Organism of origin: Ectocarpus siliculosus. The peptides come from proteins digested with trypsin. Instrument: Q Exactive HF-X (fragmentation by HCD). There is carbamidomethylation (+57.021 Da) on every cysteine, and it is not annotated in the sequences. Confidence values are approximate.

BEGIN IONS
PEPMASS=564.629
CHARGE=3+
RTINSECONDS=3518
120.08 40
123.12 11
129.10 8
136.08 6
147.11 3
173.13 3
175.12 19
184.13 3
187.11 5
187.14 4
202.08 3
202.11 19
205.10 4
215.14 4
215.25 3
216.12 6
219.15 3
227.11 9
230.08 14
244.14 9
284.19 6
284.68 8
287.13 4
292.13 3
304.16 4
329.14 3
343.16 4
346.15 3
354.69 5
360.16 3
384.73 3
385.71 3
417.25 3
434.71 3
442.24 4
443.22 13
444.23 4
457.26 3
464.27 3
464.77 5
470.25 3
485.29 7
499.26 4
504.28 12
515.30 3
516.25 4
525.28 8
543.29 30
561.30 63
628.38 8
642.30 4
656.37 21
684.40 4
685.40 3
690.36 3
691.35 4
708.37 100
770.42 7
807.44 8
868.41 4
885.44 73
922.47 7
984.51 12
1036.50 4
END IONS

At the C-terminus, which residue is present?
Arginine (R)

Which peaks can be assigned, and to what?
mz,ion
708.37,y6
885.44,b8
561.30,y5
120.08,imm(F)
543.29,b5
656.37,b6
175.12,y1
230.08,internal-ND
443.22,b8(2+)
984.51,b9
504.28,y4
244.14,b2
227.11,b2-17
807.44,y7
525.28,b5-18
628.38,a6
922.47,y8
770.42,b7
354.69,y6(2+)
1036.50,y9
691.35,y6-17
442.24,b4
868.41,b8-17
343.16,internal-IND
187.14,internal-TI-28
287.13,y2-17
642.30,internal-PTTIND
215.14,internal-TI
205.10,internal-FG
304.16,y2
385.71,b7(2+)
417.25,y3
329.14,internal-NDV
202.08,internal-ND-28
292.13,internal-FGS
690.36,y6-18
434.71,b8-17(2+)

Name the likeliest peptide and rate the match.
SRPTTINDVFGSIER
Est. probability: 0.99
Other contenders: none close

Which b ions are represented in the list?
b2, b4, b5, b6, b7, b8 and b9.

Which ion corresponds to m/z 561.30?
Ion: y5. m/z: 561.30. Corresponds to the last 5 residues (GSIER), charge 1+.